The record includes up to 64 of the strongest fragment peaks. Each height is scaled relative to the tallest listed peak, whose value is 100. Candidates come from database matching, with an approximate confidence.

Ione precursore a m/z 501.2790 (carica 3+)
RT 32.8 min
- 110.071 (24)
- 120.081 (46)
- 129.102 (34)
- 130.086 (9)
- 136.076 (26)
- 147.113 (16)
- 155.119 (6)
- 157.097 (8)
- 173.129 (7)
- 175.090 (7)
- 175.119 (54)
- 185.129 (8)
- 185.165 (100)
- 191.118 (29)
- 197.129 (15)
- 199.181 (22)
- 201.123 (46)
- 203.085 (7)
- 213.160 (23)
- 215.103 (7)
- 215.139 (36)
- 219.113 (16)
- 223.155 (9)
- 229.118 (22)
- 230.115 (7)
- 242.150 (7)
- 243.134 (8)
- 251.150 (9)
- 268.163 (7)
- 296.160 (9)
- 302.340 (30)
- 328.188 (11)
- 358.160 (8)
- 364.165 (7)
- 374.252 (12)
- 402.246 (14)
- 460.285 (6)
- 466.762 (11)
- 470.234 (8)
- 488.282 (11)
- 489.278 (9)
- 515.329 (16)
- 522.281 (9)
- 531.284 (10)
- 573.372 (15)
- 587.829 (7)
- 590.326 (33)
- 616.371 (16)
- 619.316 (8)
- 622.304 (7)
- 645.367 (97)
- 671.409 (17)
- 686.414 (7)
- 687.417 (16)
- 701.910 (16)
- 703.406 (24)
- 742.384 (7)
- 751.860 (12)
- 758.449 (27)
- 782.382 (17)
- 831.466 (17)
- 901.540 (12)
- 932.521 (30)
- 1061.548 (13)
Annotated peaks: 175.119 y1+; 374.252 y3+; 489.278 y4+; 590.326 y5+; 703.406 y6+; 831.466 y7+; 932.521 y8+; 466.762 y8++; 1061.548 y9+; 531.284 y9++; 587.829 y10++; 213.160 b2+; 328.188 b3+; 522.281 y9-H2O++; 782.382 b7-NH3+; 185.165 a2+; 358.160 int(DLE)
Likeliest peptide: IVDLETQLTDAKR (confidence 99%)
PTMs: none; Molecular formula: C64H112N18O23; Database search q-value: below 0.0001; Neutral mass: 1500.815 Da; Residues whose order the peaks leave open: I1-V2, A11-K12

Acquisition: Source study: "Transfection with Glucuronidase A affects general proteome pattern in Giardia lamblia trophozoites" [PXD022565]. The biological source of the sample is Giardia duodenalis assemblage B. The study tests how stable transfection with a plasmid expressing a foreign gene (E. coli glucuronidase A, GusA, with a puromycin resistance marker) changes the whole proteome of Giardia lamblia WBC6 trophozoites. Untransfected and GusA-transfected trophozoites were compared by label-free shotgun proteomics with three biological replicates each and three repeat injections. Conditions of this sample: strain: WBC6; material: trophozoites; genotype: wild type (untransfected); medium: modified TYI-S-33. Digested with trypsin. Spectra were acquired by HCD fragmentation; the instrument was Q Exactive HF.